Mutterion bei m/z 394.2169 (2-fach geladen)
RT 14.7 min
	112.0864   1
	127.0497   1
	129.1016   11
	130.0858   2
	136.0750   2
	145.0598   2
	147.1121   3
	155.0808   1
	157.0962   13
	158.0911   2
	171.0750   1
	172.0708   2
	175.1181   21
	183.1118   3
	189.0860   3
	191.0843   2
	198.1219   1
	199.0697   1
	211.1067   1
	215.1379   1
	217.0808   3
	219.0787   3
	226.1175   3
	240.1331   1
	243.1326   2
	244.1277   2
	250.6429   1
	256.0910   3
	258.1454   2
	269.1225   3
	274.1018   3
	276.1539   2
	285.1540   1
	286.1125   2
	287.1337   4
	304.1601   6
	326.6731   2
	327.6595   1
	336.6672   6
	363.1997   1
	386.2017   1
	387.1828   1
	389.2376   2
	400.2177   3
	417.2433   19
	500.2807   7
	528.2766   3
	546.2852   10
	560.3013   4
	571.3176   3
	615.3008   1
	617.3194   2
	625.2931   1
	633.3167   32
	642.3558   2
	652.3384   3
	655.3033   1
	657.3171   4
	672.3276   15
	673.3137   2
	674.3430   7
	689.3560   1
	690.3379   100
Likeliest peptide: LNGNLEK (fairly confident, 90%)
Modified residues: none | Calculated monoisotopic mass: 786.4236 Da | Share of listed intensity explained: 11% | Cleavages seen: 6 of 6 | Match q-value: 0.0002 | From protein: Kinesin-like protein KIF11 (KIF11, P52732) | Residues: 804-810 | Order not fixed by the main ion series: none
Matched peaks:
	112.0864   1 <?>
	127.0497   1 <?>
	129.1016   11 <y1-H2O>
	130.0858   2 <y1-NH3>
	136.0750   2 <?>
	145.0598   2 <?>
	147.1121   3 <y1>
	155.0808   1 <?>
	157.0962   13 <?>
	158.0911   2 <?>
	171.0750   1 <?>
	172.0708   2 <?>
	175.1181   21 <?>
	183.1118   3 <?>
	189.0860   3 <?>
	191.0843   2 <?>
	198.1219   1 <?>
	199.0697   1 <?>
	211.1067   1 <b2-NH3>
	215.1379   1 <?>
	217.0808   3 <?>
	219.0787   3 <?>
	226.1175   3 <?>
	240.1331   1 <?>
	243.1326   2 <?>
	244.1277   2 <?>
	250.6429   1 <?>
	256.0910   3 <?>
	258.1454   2 <y2-H2O>
	269.1225   3 <?>
	274.1018   3 <?>
	276.1539   2 <y2>
	285.1540   1 <b3>
	286.1125   2 <?>
	287.1337   4 <?>
	304.1601   6 <?>
	326.6731   2 <?>
	327.6595   1 <?>
	336.6672   6 <?>
	363.1997   1 <?>
	386.2017   1 <?>
	387.1828   1 <?>
	389.2376   2 <y3>
	400.2177   3 <?>
	417.2433   19 <?>
	500.2807   7 <?>
	528.2766   3 <?>
	546.2852   10 <?>
	560.3013   4 <y5>
	571.3176   3 <?>
	615.3008   1 <?>
	617.3194   2 <?>
	625.2931   1 <?>
	633.3167   32 <?>
	642.3558   2 <?>
	652.3384   3 <?>
	655.3033   1 <?>
	657.3171   4 <y6-NH3>
	672.3276   15 <?>
	673.3137   2 <?>
	674.3430   7 <y6>
	689.3560   1 <?>
	690.3379   100 <?>

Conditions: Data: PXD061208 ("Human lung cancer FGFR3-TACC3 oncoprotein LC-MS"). Sampled organism(s): Homo sapiens. The study looks for interaction partners that may mediate oncogenesis driven by the FGFR3-TACC3 fusion in lung cancer. FLAG immunoprecipitates from A549 cells expressing FGFR3 or one of two FGFR3-TACC3 fusion variants (FTS, FTL) were analysed by label-free quantitative proteomics. Conditions of this sample: strain: A549; material: cell lysate immunoprecipitate; extract: anti-FLAG immunoprecipitation. Peptides were produced with trypsin as the protease. Run on Orbitrap Exploris 480, fragmented with HCD.